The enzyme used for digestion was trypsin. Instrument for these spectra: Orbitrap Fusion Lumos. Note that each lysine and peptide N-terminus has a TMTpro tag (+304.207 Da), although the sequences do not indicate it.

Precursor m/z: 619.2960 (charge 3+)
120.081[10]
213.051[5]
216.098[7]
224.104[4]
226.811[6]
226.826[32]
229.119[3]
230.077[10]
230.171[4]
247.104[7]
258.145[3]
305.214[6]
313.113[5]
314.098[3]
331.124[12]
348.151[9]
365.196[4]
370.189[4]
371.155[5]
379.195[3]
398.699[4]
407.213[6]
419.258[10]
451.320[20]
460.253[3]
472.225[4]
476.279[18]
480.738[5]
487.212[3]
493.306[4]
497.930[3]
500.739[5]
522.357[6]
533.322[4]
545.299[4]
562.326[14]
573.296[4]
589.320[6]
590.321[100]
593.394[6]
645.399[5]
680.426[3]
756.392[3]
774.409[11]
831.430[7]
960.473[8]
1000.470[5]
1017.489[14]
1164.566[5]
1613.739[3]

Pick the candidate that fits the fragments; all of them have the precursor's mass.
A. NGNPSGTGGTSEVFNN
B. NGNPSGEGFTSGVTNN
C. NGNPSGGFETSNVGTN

Option B: NGNPSGEGFTSGVTNN.

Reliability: almost certain
Explained peaks:
247.104	y2
348.151	y3
419.258	b1
476.279	b2
590.321	b3
774.409	b5
831.430	b6
960.473	b7
1017.489	b8
1164.566	b9
230.077	y2-NH3
331.124	y3-NH3
487.212	y5-NH3
573.296	b3-NH3
756.392	b5-H2O
1000.470	b8-NH3
562.326	a3
216.098	TN internal
258.145	GVT internal
371.155	PSGE internal
120.081	immonium F
305.214	intact tag